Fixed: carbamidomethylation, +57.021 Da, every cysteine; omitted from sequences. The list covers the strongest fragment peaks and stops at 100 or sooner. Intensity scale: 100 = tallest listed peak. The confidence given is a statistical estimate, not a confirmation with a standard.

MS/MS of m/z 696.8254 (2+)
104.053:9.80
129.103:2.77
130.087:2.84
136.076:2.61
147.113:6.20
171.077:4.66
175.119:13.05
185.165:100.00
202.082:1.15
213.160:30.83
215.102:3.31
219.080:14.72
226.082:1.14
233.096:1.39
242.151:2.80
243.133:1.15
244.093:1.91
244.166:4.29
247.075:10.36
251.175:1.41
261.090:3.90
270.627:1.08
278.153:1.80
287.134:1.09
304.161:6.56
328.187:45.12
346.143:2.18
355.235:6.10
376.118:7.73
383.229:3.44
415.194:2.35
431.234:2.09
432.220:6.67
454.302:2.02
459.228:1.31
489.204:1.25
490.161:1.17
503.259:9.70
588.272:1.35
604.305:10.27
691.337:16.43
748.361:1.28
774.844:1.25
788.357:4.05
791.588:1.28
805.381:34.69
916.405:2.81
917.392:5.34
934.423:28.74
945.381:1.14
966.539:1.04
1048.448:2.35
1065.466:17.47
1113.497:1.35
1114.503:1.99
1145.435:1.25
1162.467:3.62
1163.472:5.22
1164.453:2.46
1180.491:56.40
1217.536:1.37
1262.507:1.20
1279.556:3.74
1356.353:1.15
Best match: LVDM(ox)ENATAQER (very high, 99%)
Modified residues: oxidation on M4; Molecular formula: C55H93N17O23S; Calculated mass: 1391.6351 Da; Mass error: +0.8 ppm; Cleavages seen: 8 of 11; Observed mass: 1391.636 Da; Order taken from the database: M4-A7
Assignments:
y1 +R	175.12
y2 +E	304.16
y3 +Q	432.22
y4 +A	503.26
y5 +T	604.31
y9	1065.47
y10 +D	1180.49
y11 +V	1279.56
b2 +LV	213.16
b3 +D	328.19
y2-17	287.13
y3-17	415.19
y10-17	1163.47
a2	185.17
int VD	215.10
int EN-18	226.08
int EN	244.09
imm M	104.05

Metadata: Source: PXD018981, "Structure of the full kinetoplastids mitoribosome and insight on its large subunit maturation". The study's record names Leishmania tarentolae and Trypanosoma cruzi cruzi. Source instrument: Q Exactive.